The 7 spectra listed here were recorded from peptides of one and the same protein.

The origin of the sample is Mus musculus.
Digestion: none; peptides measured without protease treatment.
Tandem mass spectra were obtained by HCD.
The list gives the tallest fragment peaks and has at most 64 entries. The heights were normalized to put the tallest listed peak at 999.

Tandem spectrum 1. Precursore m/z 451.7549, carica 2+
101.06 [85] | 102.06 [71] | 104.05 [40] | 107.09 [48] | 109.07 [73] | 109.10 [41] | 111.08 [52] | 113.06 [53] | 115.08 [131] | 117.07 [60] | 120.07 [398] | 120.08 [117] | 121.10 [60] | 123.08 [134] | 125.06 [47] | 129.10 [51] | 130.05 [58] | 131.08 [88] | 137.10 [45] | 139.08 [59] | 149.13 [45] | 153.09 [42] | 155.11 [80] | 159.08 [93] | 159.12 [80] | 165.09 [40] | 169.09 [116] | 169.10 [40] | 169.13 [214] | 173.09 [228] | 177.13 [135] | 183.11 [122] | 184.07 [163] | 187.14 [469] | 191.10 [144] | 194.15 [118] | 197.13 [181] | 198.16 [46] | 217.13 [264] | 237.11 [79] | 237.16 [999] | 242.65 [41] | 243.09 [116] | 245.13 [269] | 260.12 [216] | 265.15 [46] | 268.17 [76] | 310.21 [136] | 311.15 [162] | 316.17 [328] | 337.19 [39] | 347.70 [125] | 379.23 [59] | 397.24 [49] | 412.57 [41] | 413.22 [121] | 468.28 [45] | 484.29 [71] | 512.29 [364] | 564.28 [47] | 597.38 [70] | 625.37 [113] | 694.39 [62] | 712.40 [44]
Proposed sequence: PFAPVLSAT, probability 0.99
Matched peaks: 102.06 y1-18, 120.07 y1, 120.08 imm F, 173.09 y2-18, 191.10 y2, 217.13 a2, 245.13 b2, 260.12 y3-18, 268.17 internal APV, 310.21 internal PVL, 316.17 b3, 397.24 internal PVLS, 413.22 b4, 468.28 internal PVLSA, 484.29 a5, 512.29 b5, 597.38 a6, 625.37 b6, 694.39 b7-18, 712.40 b7

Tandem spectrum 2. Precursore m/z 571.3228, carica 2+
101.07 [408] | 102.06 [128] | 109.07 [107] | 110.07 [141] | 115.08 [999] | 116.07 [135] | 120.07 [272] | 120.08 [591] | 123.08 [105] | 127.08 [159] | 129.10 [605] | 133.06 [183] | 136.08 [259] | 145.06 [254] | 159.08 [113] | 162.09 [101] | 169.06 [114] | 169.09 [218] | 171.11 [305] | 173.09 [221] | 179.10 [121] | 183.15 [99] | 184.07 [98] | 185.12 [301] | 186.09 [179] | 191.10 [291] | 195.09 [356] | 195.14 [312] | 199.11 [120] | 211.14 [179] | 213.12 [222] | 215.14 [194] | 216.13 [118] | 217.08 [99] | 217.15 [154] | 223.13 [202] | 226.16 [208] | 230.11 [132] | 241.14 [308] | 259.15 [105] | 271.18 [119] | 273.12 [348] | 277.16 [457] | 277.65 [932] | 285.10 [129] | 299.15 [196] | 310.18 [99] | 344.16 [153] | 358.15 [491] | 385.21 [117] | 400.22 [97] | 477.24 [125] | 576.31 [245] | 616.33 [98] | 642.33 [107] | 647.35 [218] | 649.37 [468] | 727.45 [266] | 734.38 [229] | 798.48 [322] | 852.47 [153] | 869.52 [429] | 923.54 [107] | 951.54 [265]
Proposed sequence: SGQAAARPLVAT, probability 0.99
Matched peaks: 101.07 imm Q, 102.06 y1-18, 120.07 y1, 145.06 b2, 173.09 y2-18, 191.10 y2, 273.12 b3, 344.16 b4, 642.33 b7, 727.45 y7, 798.48 y8, 852.47 b9, 869.52 y9, 923.54 a10, 951.54 b10

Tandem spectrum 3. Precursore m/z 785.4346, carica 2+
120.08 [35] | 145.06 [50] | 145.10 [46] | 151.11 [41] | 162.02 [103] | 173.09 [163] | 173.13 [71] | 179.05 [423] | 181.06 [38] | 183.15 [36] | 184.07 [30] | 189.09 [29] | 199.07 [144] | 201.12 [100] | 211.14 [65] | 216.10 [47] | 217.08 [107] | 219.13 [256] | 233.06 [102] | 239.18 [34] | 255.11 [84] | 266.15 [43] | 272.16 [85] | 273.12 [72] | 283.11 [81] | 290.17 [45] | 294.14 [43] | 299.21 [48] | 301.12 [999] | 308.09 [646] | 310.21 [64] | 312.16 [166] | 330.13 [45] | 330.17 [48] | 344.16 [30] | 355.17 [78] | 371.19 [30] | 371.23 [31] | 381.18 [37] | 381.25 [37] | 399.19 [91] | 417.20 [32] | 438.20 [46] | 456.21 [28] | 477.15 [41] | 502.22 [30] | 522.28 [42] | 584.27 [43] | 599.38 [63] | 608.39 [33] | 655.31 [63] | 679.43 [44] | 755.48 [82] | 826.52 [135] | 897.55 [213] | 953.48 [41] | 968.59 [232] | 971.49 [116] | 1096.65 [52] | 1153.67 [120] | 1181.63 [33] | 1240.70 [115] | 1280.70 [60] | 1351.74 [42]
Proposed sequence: ESLSGQAAARPLVATV, probability 0.99
Matched peaks: 145.06 internal SG, 145.10 internal AT-28, 173.09 internal AT, 183.15 internal PL-28, 189.09 a2, 199.07 b2-18, 201.12 y2-18, 211.14 internal PL, 217.08 b2, 219.13 y2, 272.16 y3-18, 273.12 internal SGQ, 290.17 y3, 310.21 internal PLV, 312.16 b3-18, 330.17 b3, 344.16 internal SGQA, 371.23 y4-18, 381.25 internal PLVA, 399.19 b4-18, 417.20 b4, 456.21 b5-18, 584.27 b6-18, 599.38 y6, 655.31 b7-18, 755.48 y7, 826.52 y8, 897.55 y9, 953.48 b10-18, 968.59 y10, 971.49 b10, 1096.65 y11, 1153.67 y12, 1181.63 b12, 1240.70 y13, 1280.70 b13, 1351.74 b14

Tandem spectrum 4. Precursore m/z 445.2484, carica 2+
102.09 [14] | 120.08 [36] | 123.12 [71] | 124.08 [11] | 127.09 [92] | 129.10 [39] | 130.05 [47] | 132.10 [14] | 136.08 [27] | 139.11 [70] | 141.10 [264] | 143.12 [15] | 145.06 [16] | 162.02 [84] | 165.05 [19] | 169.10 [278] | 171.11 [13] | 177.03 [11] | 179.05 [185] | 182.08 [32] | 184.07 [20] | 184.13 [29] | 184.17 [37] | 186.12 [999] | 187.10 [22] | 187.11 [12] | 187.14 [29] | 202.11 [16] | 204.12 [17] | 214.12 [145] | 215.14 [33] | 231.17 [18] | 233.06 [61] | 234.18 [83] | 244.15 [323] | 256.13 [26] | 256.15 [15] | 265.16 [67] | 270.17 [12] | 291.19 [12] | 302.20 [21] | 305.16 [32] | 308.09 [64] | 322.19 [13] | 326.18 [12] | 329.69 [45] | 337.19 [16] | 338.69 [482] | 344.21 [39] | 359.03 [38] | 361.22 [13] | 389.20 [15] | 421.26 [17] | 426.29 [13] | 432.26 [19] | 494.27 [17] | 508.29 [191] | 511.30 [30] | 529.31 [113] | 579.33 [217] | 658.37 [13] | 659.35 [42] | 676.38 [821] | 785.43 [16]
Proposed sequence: NVPASVRF, probability 0.99
Matched peaks: 120.08 imm F, 141.10 internal PA-28, 169.10 internal PA, 186.12 a2, 187.11 internal SV, 214.12 b2, 256.13 internal PAS, 305.16 y2-17, 322.19 y2, 329.69 y6-18^2+, 338.69 y6^2+, 421.26 y3, 508.29 y4, 511.30 internal PASVR, 579.33 y5, 658.37 y6-18, 659.35 y6-17, 676.38 y6

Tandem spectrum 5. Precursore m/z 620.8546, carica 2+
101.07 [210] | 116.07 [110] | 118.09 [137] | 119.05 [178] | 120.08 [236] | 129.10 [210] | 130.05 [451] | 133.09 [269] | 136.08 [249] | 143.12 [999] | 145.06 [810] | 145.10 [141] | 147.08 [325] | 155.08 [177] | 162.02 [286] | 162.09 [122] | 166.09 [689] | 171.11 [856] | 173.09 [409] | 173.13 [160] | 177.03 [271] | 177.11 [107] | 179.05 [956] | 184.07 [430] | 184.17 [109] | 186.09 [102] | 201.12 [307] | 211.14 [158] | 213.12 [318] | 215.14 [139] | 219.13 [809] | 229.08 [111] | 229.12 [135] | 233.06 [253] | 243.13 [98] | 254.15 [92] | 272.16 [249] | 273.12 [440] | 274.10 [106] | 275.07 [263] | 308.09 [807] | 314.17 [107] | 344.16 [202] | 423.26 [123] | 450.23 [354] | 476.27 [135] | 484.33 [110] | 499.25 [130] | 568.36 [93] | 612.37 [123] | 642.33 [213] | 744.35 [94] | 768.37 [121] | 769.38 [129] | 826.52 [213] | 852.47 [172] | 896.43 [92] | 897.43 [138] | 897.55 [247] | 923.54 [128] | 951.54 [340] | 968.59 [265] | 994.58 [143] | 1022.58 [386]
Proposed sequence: SGQAAARPLVATV, probability 0.99
Matched peaks: 101.07 imm Q, 118.09 y1, 145.06 b2, 201.12 y2-18, 219.13 y2, 272.16 y3-18, 273.12 b3, 344.16 b4, 476.27 b10^2+, 642.33 b7, 826.52 y8, 852.47 b9, 897.55 y9, 923.54 a10, 951.54 b10, 968.59 y10, 994.58 a11, 1022.58 b11

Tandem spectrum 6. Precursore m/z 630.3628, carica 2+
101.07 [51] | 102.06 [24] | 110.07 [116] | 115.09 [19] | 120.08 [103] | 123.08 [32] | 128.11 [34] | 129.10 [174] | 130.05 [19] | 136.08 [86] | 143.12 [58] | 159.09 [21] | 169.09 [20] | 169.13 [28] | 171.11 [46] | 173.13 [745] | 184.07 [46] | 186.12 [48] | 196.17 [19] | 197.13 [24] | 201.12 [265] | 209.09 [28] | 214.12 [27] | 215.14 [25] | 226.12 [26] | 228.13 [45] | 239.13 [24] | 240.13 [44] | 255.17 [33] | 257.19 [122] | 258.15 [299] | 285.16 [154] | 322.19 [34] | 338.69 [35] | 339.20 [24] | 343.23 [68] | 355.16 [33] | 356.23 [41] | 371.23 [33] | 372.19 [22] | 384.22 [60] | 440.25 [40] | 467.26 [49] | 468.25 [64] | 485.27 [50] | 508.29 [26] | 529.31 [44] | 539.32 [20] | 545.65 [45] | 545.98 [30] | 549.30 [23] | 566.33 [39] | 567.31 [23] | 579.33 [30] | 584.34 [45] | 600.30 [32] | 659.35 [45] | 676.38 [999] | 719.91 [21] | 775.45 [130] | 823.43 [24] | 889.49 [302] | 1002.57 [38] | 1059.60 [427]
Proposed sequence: TVGLNVPASVRF, probability 0.99
Matched peaks: 120.08 imm F, 143.12 internal GL-28, 169.13 internal VP-28, 171.11 internal GL, 173.13 a2, 186.12 internal NV-28, 197.13 internal VP, 201.12 b2, 214.12 internal NV, 228.13 internal LN, 240.13 b3-18, 258.15 b3, 285.16 internal GLN, 322.19 y2, 338.69 y6^2+, 343.23 a4, 371.23 b4, 384.22 internal VGLN, 467.26 b5-18, 468.25 b5-17, 485.27 b5, 508.29 y4, 566.33 b6-18, 567.31 b6-17, 579.33 y5, 584.34 b6, 659.35 y6-17, 676.38 y6, 775.45 y7, 889.49 y8, 1002.57 y9, 1059.60 y10

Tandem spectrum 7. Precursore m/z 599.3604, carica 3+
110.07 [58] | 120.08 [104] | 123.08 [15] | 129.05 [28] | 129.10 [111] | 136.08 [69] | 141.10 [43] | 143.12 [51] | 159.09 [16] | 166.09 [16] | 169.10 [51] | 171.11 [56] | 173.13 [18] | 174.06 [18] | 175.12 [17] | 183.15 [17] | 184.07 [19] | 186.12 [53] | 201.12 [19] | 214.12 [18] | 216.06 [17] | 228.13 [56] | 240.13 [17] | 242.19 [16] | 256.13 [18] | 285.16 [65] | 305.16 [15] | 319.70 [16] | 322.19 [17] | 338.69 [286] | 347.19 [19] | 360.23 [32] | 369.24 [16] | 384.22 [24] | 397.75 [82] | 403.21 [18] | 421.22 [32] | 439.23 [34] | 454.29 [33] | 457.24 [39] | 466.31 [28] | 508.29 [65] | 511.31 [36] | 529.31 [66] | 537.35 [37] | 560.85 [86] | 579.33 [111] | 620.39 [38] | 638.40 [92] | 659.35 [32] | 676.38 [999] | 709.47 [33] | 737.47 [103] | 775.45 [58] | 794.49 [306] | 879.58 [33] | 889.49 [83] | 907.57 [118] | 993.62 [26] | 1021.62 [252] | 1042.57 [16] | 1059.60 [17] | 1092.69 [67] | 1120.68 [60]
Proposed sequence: RPLVATVGLNVPASVRF, probability 0.99
Matched peaks: 120.08 imm F, 141.10 internal PA-28, 143.12 internal VA-28, 166.09 y1, 169.10 internal PA, 171.11 internal VA, 173.13 internal TV-28, 175.12 b3-18^2+, 186.12 internal NV-28, 201.12 internal TV, 214.12 internal NV, 228.13 internal LN, 256.13 internal PAS, 285.16 internal GLN, 305.16 y2-17, 319.70 b6^2+, 322.19 y2, 338.69 y6^2+, 360.23 b7-18^2+, 369.24 b7^2+, 384.22 internal VGLN, 397.75 b8^2+, 454.29 b9^2+, 466.31 b4, 508.29 y4, 511.31 b10^2+, 537.35 b5, 560.85 b11^2+, 579.33 y5, 620.39 b6-18, 638.40 b6, 659.35 y6-17, 676.38 y6, 709.47 a7, 737.47 b7, 775.45 y7, 794.49 b8, 879.58 a9, 889.49 y8, 907.57 b9, 993.62 a10, 1021.62 b10, 1042.57 y10-17, 1059.60 y10, 1092.69 a11, 1120.68 b11

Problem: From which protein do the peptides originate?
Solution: Cytochrome b-c1 complex subunit Rieske, mitochondrial (Uqcrfs1, Q9CR68).

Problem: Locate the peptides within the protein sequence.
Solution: PFAPVLSAT (10-18), ESLSGQAAARPLVATV (53-68), SGQAAARPLVAT (56-67), SGQAAARPLVATV (56-68), RPLVATVGLNVPASVRF (62-78), TVGLNVPASVRF (67-78), NVPASVRF (71-78).

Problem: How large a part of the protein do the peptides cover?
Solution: Of the 274 residues in the protein, the peptides cover 35, or 13%.